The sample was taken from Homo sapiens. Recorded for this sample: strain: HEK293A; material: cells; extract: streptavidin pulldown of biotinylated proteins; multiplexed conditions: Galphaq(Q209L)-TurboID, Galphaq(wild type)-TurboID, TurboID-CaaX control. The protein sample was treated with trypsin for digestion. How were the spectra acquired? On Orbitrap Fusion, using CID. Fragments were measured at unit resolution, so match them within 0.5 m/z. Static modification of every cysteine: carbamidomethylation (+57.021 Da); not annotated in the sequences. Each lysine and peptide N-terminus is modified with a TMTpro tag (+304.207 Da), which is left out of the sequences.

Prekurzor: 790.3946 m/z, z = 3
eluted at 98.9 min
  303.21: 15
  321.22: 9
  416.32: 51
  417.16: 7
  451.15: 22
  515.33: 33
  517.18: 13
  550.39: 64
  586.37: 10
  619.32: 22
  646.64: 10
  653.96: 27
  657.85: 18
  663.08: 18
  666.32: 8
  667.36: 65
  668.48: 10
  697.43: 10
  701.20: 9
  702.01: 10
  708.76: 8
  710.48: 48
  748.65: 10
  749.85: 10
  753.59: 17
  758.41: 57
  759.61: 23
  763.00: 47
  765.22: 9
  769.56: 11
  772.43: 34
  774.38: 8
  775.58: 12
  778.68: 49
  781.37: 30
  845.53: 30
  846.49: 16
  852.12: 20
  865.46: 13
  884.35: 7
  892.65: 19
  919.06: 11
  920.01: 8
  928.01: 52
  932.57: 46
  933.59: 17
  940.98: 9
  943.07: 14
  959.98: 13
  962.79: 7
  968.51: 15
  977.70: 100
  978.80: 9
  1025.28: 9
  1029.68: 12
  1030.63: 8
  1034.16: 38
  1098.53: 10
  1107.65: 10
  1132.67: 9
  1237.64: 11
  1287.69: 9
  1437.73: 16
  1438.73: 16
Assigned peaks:
303.21  y2
416.32  y3
417.16  y3 isotope
515.33  y4
586.37  y5
653.96  b10-H2O²⁺
663.08  b10²⁺
667.36  b4
668.48  b4 isotope
710.48  b11-H2O²⁺
758.41  y7
763.00  b12²⁺
845.53  y8
846.49  y8 isotope
852.12  y16²⁺
865.46  b6
892.65  b15²⁺
919.06  b16-H2O²⁺
928.01  b16²⁺
932.57  y9
933.59  y9 isotope
968.51  b17-H2O²⁺
977.70  b17²⁺
1025.28  b18-H2O²⁺
1034.16  b18²⁺
1132.67  y11
1237.64  b9
1437.73  b11
1438.73  b11 isotope
Peptide: SSGMPTDQESLSSGDAVLQR
P(correct): 0.99
PTMs: only the fixed ones | Monoisotopic mass: 2368.1501 Da | Share of listed intensity explained: 61% | Bond coverage: 11 of 19 | Source protein: A-kinase anchor protein 13 (AKAP13, Q12802) | Observed mass: 2368.162 Da